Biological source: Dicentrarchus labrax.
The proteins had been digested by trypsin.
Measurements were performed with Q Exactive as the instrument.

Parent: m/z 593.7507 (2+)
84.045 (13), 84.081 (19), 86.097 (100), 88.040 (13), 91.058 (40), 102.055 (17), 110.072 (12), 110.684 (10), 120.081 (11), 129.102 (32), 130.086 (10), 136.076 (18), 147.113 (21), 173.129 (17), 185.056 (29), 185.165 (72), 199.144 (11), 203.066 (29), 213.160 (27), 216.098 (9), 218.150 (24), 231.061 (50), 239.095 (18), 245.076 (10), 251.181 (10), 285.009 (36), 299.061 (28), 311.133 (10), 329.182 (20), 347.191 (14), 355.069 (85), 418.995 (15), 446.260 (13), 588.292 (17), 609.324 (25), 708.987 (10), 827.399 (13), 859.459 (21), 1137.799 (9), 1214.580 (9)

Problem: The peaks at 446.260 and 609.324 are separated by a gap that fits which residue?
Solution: For a gap of 163.064, the match is tyrosine (Y), with residue mass 163.063.

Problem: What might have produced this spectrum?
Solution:
* DDESMYVEAK	0.99

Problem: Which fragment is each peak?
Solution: 84.045 is imm. E-H2O, 84.081 is imm. K-NH3, 88.040 is a1, 102.055 is imm. E, 129.102 is y1-H2O, 130.086 is y1-NH3, 136.076 is imm. Y, 147.113 is y1, 203.066 is a2, 218.150 is y2, 231.061 is b2, 329.182 is y3-H2O, 347.191 is y3, 446.260 is y4, 609.324 is y5, 827.399 is y7